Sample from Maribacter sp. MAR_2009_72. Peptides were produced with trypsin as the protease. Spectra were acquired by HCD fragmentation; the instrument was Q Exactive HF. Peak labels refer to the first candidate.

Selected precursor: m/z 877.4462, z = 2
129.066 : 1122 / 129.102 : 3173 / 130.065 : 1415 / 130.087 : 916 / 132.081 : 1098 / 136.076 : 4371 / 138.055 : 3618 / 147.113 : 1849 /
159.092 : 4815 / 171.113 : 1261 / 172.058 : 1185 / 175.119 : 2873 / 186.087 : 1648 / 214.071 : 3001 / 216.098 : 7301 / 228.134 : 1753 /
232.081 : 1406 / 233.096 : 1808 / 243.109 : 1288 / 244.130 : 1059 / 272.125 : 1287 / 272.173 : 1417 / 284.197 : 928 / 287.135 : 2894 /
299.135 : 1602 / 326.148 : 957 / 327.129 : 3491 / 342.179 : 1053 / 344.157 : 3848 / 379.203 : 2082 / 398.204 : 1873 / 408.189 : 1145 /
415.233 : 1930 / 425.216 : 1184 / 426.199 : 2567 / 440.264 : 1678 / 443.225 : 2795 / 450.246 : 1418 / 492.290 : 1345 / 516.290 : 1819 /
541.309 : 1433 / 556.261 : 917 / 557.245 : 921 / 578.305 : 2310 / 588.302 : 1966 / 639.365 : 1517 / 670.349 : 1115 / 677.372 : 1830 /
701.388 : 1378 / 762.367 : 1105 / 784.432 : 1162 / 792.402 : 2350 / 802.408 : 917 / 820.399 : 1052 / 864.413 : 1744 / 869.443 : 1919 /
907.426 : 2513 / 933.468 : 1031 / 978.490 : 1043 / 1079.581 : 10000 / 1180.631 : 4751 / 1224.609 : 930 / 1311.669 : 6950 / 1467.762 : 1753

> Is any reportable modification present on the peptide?
None to report.

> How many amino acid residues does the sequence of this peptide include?
It has 16 residues.

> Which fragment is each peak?
1079.581 = y(9) | 216.098 = b(2) | 1311.669 = y(11) | 1180.631 = y(10) | 344.157 = b(4) | 327.129 = b(4)-NH3 | 129.102 = y(1)-H2O | 287.135 = b(3) | 443.225 = b(5) | 426.199 = b(5)-NH3 | 379.203 = y(3) | 588.302 = PITEF internal | 415.233 = a(5) | 869.443 = y(7) | 147.113 = y(1) | 233.096 = MT internal | 228.134 = AGV internal | 1467.762 = y(13) | 186.087 = NA internal | 701.388 = PITEFI internal | 492.290 = y(4) | 243.109 = NAG internal | 425.216 = b(5)-H2O | 129.066 = AG internal | 342.179 = NAGV internal | 326.148 = b(4)-H2O | 556.261 = b(6)-H2O | 130.087 = y(1)-NH3

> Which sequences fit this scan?
TNAGVMTPITEFITMK
ID confidence: almost certain, 99%

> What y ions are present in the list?
y1, y3, y4, y7, y9, y10, y11 and y13.

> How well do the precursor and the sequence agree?
The calculated value is m/z 877.4468, and the resulting error is -0.7 ppm.

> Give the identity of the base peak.
m/z 1079.581: y(9), the last 9 residues (PITEFITMK), charge 1+.

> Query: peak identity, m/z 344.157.
That peak, m/z 344.157, is b(4): the first 4 residues (TNAG), charge 1+.